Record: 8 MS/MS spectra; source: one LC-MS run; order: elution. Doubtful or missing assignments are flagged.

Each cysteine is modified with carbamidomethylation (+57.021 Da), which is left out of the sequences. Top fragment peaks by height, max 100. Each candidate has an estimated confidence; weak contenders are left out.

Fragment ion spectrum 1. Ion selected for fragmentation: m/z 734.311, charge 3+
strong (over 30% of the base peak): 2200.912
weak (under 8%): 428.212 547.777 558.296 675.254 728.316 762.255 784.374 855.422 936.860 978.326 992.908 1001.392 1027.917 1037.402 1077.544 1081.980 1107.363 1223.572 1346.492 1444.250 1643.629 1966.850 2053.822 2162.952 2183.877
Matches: {"KAEGTAPEAPAAESESTTEASE with a potassium ion in place of a proton (+37.956 Da) (unlocalised)": 0.40, "none of these": 0.60}
Identified fragments: b9(2+) at 428.212; b12(2+) at 547.777; b6 at 558.296; parent-H2O(3+) at 728.316; y7 at 762.255; b8 at 784.374; b9 at 855.422; y9 at 978.326; y10 at 1107.363; b13 at 1223.572; y13 at 1346.492; y16 at 1643.629; b20 at 1966.850; b21 at 2053.822; parent at 2200.912

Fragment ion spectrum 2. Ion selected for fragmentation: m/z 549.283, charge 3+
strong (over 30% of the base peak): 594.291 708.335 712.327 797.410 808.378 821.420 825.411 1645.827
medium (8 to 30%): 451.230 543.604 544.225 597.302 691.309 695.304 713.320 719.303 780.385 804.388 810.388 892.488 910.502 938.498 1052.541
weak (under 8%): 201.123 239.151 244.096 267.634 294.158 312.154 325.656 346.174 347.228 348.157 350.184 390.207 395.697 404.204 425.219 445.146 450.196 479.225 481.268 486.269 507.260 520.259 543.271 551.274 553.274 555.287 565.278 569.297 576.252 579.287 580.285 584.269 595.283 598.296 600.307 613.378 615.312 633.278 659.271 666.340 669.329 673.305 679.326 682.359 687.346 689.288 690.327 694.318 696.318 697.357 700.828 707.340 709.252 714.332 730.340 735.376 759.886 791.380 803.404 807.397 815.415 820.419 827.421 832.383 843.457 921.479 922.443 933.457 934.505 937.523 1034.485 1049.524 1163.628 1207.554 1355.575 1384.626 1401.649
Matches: {"QKE[Dehydrated]TQDLLNSCTVK": 0.65, "QKET[Dehydrated]QDLLNSCTVK": 0.25, "none of these": 0.10}
Identified fragments (top candidate): int TV at 201.123; b2-H2O at 239.151; y3 at 347.228; b6-NH3(2+) at 348.157; b3-H2O at 350.184; b7-H2O(2+) at 404.204; b4-H2O at 451.230; y4 at 507.260; parent-H2O(3+) at 543.271; parent-NH3(3+) at 543.604; b5-H2O at 579.287; y5 at 594.291; b5 at 597.302; y6-H2O at 690.327; y6-NH3 at 691.309; b6-H2O at 694.318; b6-NH3 at 695.304; b12(2+) at 700.828; y6 at 708.335; b6 at 712.327; y7-H2O at 803.404; y7-NH3 at 804.388; b7-H2O at 807.397; b7-NH3 at 808.378; y7 at 821.420; b7 at 825.411; a8 at 910.502; y8 at 934.505; b8 at 938.498; y9 at 1049.524; b9 at 1052.541; parent at 1645.827

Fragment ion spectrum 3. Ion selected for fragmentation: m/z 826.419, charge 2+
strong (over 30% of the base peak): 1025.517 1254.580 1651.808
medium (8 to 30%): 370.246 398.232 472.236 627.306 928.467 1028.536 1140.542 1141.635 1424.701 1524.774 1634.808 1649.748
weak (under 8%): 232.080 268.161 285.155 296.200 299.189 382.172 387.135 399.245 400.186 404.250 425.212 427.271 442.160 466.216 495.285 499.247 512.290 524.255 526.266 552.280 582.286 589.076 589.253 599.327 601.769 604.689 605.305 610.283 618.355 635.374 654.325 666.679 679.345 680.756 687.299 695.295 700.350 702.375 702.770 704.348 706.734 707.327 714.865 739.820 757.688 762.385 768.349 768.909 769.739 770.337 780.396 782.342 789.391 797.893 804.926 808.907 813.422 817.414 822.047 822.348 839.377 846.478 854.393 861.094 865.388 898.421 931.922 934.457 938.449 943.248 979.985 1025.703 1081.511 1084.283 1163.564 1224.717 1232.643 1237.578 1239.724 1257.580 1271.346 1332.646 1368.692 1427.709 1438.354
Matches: {"GAVGINDPDIEVN[Ammonia-loss]VEK": 0.70, "none of these": 0.30}
Identified fragments: b4 at 285.155; a5 at 370.246; b5 at 398.232; y4 at 472.236; b6 at 512.290; b7-NH3 at 610.283; b7 at 627.306; y6 at 700.350; y13-NH3(2+) at 704.348; b8-NH3 at 707.327; y14(2+) at 762.385; y15-NH3(2+) at 789.391; y15(2+) at 797.893; y7 at 813.422; parent-H2O(2+) at 817.414; b9-NH3 at 822.348; b9 at 839.377; y8 at 928.467; b10-H2O at 934.457; y9 at 1025.517; b11 at 1081.511; y10 at 1140.542; b12-NH3 at 1163.564; y11-NH3 at 1237.578; y11 at 1254.580; y13 at 1424.701; parent at 1651.808

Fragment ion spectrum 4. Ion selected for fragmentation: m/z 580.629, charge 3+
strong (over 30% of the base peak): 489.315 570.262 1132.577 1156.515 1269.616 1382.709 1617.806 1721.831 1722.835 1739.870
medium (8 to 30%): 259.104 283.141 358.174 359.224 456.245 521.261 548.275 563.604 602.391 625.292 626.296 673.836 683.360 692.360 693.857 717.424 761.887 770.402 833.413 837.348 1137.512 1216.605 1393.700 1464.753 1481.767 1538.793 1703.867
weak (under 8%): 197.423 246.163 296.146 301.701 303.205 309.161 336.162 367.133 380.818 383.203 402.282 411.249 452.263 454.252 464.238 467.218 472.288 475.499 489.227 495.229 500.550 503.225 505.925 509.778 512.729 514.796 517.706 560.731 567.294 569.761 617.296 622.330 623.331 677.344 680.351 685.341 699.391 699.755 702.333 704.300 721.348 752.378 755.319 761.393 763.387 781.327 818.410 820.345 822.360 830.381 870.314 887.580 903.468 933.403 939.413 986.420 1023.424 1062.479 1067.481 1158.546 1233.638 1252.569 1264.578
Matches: {"SNGVILDNWDLSVKR plus an aluminium ion in place of three protons (+23.958 Da), site not determined": 0.90}
Identified fragments: b3 at 259.104; y5(2+) at 301.701; b4 at 358.174; y3 at 402.282; int ILDN at 456.245; y7(2+) at 464.238; y4-NH3 at 472.288; y4 at 489.315; y8(2+) at 521.261; y9-H2O(2+) at 569.761; y9-NH3(2+) at 570.262; y5 at 602.391; y10-H2O(2+) at 626.296; y13-NH3(2+) at 761.393; y14-NH3(2+) at 818.410; y9 at 1156.515; y10-NH3 at 1252.569; y10 at 1269.616; y11 at 1382.709; y12-NH3 at 1464.753; y12 at 1481.767; y13 at 1538.793; parent at 1739.870

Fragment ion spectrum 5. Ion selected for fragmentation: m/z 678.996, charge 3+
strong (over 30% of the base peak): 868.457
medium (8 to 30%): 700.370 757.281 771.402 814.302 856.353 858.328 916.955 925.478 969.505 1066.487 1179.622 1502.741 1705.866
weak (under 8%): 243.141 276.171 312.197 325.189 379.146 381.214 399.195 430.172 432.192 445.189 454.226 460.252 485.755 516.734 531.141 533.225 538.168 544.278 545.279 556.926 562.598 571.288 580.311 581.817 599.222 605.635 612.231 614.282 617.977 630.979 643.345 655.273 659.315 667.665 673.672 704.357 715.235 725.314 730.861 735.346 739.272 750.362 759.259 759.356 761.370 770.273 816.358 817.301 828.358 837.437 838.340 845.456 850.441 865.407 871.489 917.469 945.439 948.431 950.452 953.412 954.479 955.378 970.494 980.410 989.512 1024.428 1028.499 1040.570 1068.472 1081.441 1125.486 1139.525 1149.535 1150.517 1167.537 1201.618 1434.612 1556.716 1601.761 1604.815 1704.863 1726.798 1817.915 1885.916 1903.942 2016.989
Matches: {"MAQTTSDVPITPAGVYSFK with a sodium ion in place of a proton (+21.982 Da) (unlocalised)": 0.90}
Identified fragments: y2-H2O at 276.171; int PAGV at 325.189; y3 at 381.214; b4 at 432.192; y4 at 544.278; y11-NH3(2+) at 581.817; y5 at 643.345; y6 at 700.370; b7-H2O at 739.272; b7 at 757.281; y7 at 771.402; a8 at 828.358; b8-H2O at 838.340; y8-H2O at 850.441; b8 at 856.353; y8 at 868.457; y17(2+) at 916.955; b9 at 953.412; y9 at 969.505; b10 at 1066.487; b11-H2O at 1149.535; b11-NH3 at 1150.517; b11 at 1167.537; y14 at 1502.741; y16 at 1704.863; y18-H2O at 1885.916; y18 at 1903.942

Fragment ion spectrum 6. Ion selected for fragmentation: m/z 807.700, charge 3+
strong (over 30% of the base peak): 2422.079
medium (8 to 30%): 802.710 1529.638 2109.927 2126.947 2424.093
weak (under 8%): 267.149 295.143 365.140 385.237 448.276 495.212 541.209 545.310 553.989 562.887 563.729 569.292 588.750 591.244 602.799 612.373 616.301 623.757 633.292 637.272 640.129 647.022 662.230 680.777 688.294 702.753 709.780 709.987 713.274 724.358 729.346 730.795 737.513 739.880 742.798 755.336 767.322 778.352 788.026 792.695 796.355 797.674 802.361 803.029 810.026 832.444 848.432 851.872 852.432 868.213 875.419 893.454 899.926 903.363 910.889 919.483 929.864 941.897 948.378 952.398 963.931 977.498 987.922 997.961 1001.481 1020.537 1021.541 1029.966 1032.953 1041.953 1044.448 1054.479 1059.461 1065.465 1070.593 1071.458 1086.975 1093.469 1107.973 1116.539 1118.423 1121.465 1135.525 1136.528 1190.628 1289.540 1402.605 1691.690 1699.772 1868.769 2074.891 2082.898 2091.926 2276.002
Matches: {"FFAENLGILDNNTADDAVTTVK with an iron(III) ion in place of three protons (+52.911 Da) (unlocalised)": 0.40, "none of these": 0.60}
Identified fragments: a2 at 267.149; b2 at 295.143; y4 at 448.276; y12-NH3(2+) at 616.301; y8 at 848.432; b8-NH3 at 875.419; y9 at 919.483; y18(2+) at 963.931; y10 at 1020.537; y11-H2O at 1116.539; y14 at 1529.638; b19 at 2074.891; y20-NH3 at 2109.927; y20 at 2126.947

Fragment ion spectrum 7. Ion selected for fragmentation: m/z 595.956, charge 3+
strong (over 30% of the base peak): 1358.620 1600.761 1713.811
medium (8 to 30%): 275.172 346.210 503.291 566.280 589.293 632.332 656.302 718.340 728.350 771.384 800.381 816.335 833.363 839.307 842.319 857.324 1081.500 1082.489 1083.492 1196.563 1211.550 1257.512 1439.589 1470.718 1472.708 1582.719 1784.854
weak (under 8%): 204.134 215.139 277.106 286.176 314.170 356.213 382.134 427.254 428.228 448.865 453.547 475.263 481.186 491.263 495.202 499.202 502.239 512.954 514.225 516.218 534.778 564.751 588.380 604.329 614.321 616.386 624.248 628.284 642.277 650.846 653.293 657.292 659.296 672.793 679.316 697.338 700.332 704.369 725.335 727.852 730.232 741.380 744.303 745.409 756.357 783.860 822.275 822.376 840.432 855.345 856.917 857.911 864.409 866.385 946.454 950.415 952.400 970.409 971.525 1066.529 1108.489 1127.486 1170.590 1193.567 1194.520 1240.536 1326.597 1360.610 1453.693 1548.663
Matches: {"ALELFELIDENEAAGK plus an aluminium ion in place of three protons (+23.958 Da), site not determined": 0.90}
Identified fragments: y2 at 204.134; y3 at 275.172; a3 at 286.176; b3 at 314.170; y4 at 346.210; b4 at 427.254; int ELID[Cation:Al] at 495.202; int LELF at 503.291; y6 at 589.293; y7-H2O at 700.332; y7 at 718.340; y13-H2O(2+) at 727.852; y8-H2O at 839.307; y8 at 857.324; y15(2+) at 857.911; y9-H2O at 952.400; y9 at 970.409; y10 at 1083.492; y11-H2O at 1194.520; y13 at 1472.708; b14 at 1582.719

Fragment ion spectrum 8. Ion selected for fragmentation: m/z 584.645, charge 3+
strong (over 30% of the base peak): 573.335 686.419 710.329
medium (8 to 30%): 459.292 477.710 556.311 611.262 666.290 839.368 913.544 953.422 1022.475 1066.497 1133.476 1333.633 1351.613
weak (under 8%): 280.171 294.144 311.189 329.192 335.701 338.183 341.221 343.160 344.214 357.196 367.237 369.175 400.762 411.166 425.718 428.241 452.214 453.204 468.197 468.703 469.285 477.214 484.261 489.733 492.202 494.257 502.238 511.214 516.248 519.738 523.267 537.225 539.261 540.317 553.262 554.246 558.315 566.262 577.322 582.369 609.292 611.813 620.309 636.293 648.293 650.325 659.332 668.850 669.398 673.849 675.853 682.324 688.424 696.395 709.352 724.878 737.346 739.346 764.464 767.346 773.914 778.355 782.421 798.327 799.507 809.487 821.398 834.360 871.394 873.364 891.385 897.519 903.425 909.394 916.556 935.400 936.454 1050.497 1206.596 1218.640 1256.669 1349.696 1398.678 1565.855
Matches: {"TSLVEGVENILNLQAK with an aluminium ion in place of three protons (+23.958 Da) (unlocalised)": 0.90}
Identified fragments: int NIL at 341.221; int VEN at 343.160; y4 at 459.292; b5 at 554.246; y5-NH3 at 556.311; y5 at 573.335; b6 at 611.262; y6-NH3 at 669.398; y6 at 686.419; b7 at 710.329; y14-NH3(2+) at 773.914; y14(2+) at 782.421; y7 at 799.507; b8 at 839.368; y8 at 913.544; b9-H2O at 935.400; b9 at 953.422; b10 at 1066.497

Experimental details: Sampled organism(s): Flavobacterium johnsoniae. Outer membrane fractions of Flavobacterium johnsoniae wild type and lolA1 or lolB1 deletion strains grown in rich CYE medium were compared by label-free proteomics. The aim was to see which outer membrane proteins and lipoproteins, especially gliding and Type IX secretion components, depend on LolA1 and LolB1. Proteolysis: trypsin. Note that the instrument was timsTOF Pro.